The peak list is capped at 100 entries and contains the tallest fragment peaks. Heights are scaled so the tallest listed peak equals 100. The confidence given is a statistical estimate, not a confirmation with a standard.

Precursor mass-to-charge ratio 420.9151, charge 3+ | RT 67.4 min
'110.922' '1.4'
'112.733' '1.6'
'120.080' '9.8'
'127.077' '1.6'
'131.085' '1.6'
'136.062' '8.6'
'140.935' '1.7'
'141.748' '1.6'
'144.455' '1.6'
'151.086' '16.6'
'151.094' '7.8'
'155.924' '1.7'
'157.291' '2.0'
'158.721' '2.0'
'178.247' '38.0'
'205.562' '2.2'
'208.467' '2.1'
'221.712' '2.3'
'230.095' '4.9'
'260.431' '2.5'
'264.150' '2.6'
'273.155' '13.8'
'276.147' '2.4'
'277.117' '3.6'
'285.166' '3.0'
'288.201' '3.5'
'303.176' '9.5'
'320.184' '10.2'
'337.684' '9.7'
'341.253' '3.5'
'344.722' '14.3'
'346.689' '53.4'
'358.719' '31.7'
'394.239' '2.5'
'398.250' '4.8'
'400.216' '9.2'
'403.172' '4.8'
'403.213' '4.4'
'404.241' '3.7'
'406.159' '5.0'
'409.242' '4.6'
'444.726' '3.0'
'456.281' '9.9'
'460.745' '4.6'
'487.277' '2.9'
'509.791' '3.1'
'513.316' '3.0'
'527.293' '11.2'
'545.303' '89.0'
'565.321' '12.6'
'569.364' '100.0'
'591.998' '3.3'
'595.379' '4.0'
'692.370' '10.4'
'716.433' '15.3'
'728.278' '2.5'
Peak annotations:
* 569.364 = b5
* 545.303 = y4
* 346.689 = y5^2+
* 358.719 = b6^2+
* 716.433 = b6
* 273.155 = y4^2+
* 565.321 = b9^2+
* 527.293 = y4-H2O
* 692.370 = y5
* 456.281 = b4
* 120.080 = imm(F)
* 337.684 = y5-H2O^2+
* 398.250 = y3-H2O
* 460.745 = y7^2+
* 277.117 = internal FE
* 341.253 = b3
* 288.201 = y2
* 285.166 = internal QR
* 264.150 = y4-H2O^2+
Best hit: KVLDIFEQRL, probability 0.99
Precursor error: -0.2 ppm | Backbone bonds with an ion: 6 of 9 | Protein match: Rho guanine nucleotide exchange factor 40 (ARHGEF40, Q8TER5) | Location: 852-861 | Protein's organism: Homo sapiens | Measured neutral mass: 1259.723 Da

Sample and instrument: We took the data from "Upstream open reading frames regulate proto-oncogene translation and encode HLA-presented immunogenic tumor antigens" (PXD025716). organism=Homo sapiens. Recorded for this sample: material: CD34-enriched hematopoietic progenitor cells from mobilized blood; clinical group: benign (no hematological malignancy); extract: HLA class I peptides (W6/32 immunoaffinity); method: nano-LC-MS/MS, Orbitrap Fusion Lumos, CID, positive. No enzymatic digestion preceded the measurement of these peptides. The peptide ions were fragmented by CID.